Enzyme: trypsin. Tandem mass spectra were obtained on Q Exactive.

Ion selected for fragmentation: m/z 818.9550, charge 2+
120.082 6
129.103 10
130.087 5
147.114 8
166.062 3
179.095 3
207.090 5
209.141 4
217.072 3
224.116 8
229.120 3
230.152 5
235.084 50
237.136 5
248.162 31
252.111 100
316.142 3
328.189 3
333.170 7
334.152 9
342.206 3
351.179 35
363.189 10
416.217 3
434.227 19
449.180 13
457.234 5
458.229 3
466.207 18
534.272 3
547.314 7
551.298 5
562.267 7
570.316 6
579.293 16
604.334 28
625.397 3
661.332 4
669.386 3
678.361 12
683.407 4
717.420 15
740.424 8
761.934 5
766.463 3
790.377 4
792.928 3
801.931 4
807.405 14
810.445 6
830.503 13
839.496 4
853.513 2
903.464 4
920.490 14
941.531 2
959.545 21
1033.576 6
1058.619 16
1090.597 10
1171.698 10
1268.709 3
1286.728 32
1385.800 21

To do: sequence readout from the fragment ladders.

The 2+ precursor ion, m/z 818.9550, has neutral mass 1635.895 Da.

y series, C-terminal end first, starting from the mass of water plus a proton (19.018):
y1 147.114: +128.096 = K
y2 248.162: +101.048 = T
y3 363.189: +115.027 = D
y4 434.227: +71.038 = A
y5 547.314: +113.087 = L/I
y6 604.334: +57.020 = G
y7 717.420: +113.086 = L/I
y8 830.503: +113.083 = L/I
y9 959.545: +129.042 = E
y10 1058.619: +99.074 = V
y11 1171.698: +113.079 = L/I
y12 1286.728: +115.030 = D
y13 1385.800: +99.072 = V
Gap between the last y ion and the whole peptide (MH+): 251.10 = a gap consistent with H + N

b ladder as read from the N-terminus, with a proton (1.007) as the base:
b2 252.111: +251.104 = a gap consistent with H + N
b3 351.179: +99.068 = V
b4 466.207: +115.028 = D
b5 579.293: +113.086 = L/I
b6 678.361: +99.068 = V
b7 807.405: +129.044 = E
b8 920.490: +113.085 = L/I
b9 1033.576: +113.086 = L/I
b10 1090.597: +57.021 = G

Result: [gap 251.104]VDLVELLGLADTK, incomplete where a mass is shown. L stands for leucine or isoleucine, which have the same mass.

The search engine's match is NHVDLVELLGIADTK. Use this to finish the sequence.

Gap 251.104 -> NH (251.102)
Total: 1635.883 Da calculated, 1635.895 Da from the precursor.

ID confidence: 99%
Explained peaks: 147.114 is y1, 248.162 is y2, 363.189 is y3, 434.227 is y4, 547.314 is y5, 604.334 is y6, 717.420 is y7, 830.503 is y8, 959.545 is y9, 1058.619 is y10, 1171.698 is y11, 1286.728 is y12, 1385.800 is y13, 761.934 is y14^2+, 252.111 is b2, 351.179 is b3, 466.207 is b4, 579.293 is b5, 678.361 is b6, 807.405 is b7, 920.490 is b8, 1033.576 is b9, 1090.597 is b10, 129.103 is y1-H2O, 130.087 is y1-NH3, 230.152 is y2-H2O, 416.217 is y4-H2O, 941.531 is y9-H2O, 1268.709 is y12-H2O, 235.084 is b2-NH3, 333.170 is b3-H2O, 334.152 is b3-NH3, 449.180 is b4-NH3, 562.267 is b5-NH3, 661.332 is b6-NH3, 790.377 is b7-NH3, 903.464 is b8-NH3, 224.116 is a2, 551.298 is a5, 810.445 is parent-NH3^2+, 209.141 is int HV-CO, 229.120 is int DL, 237.136 is int HV, 328.189 is int VDL, 342.206 is int LVE, 457.234 is int DLVE